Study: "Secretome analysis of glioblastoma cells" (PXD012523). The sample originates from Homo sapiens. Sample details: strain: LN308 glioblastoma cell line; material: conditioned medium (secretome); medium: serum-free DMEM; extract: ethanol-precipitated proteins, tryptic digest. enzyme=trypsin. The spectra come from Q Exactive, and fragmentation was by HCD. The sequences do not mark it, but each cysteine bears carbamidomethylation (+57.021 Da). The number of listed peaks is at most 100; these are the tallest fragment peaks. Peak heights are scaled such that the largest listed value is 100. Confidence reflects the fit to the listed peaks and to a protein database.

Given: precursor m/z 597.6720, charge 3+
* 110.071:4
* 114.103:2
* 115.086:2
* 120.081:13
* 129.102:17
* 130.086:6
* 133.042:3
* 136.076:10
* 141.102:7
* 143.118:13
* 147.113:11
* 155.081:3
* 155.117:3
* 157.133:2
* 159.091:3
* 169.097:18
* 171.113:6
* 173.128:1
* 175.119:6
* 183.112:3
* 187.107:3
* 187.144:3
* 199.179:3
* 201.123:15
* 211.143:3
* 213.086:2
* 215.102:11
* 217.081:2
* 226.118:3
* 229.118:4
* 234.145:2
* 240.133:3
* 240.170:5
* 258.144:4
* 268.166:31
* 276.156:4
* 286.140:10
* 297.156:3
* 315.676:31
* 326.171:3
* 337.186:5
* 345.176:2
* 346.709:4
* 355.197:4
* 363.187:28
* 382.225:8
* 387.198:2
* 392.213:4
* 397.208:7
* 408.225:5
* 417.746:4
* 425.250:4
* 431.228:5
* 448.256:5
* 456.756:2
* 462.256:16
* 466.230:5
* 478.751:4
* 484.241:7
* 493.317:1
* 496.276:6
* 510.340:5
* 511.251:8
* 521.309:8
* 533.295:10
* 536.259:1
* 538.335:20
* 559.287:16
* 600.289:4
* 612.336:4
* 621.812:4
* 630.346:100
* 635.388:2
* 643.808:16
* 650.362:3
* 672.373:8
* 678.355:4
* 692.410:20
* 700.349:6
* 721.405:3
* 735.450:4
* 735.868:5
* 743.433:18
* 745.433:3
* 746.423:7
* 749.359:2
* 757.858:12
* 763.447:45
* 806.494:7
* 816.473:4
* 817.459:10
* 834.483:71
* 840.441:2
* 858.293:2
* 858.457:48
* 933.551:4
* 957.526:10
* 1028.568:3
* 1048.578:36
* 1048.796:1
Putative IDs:
- (+26)-KGVNLPGAAVDLPAVSEK	toss-up
Observed mass: 1789.994 Da
Matched peaks: 129.102 y1-H2O, 130.086 y1-NH3, 141.102 int. PA-CO, 143.118 int. AV-CO, 147.113 y1, 155.081 int. PG, 155.117 b1, 169.097 int. PA, 171.113 int. AV, 187.107 int. VS, 201.123 int. DL-CO, 211.143 int. LP, 215.102 int. VD, 217.081 int. SE, 226.118 int. PGA, 229.118 int. DL, 258.144 y2-H2O, 268.166 int. LPG, 276.156 y2, 286.140 int. AVD, 297.156 int. PGAA, 315.676 y6^2, 326.171 int. DLP, 345.176 y3-H2O, 346.709 b7^2, 355.197 int. PAVS, 363.187 y3, 382.225 b8^2, 397.208 int. DLPA, 408.225 b4-NH3, 417.746 b9^2, 425.250 b4, 462.256 y4, 484.241 int. PAVSE, 510.340 a5, 511.251 int. PGAAVD, 521.309 b5-NH3, 533.295 y5, 538.335 b5, 612.336 y6-H2O, 630.346 y6, 635.388 b6, 692.410 b7, 735.450 a8, 743.433 y7, 745.433 b8-H2O, 746.423 b8-NH3, 763.447 b8, 806.494 a9, 816.473 b9-H2O, 817.459 b9-NH3, 834.483 b9, 840.441 y8-H2O, 858.457 y8, 933.551 b10, 957.526 y9, 1028.568 y10, 1048.578 b11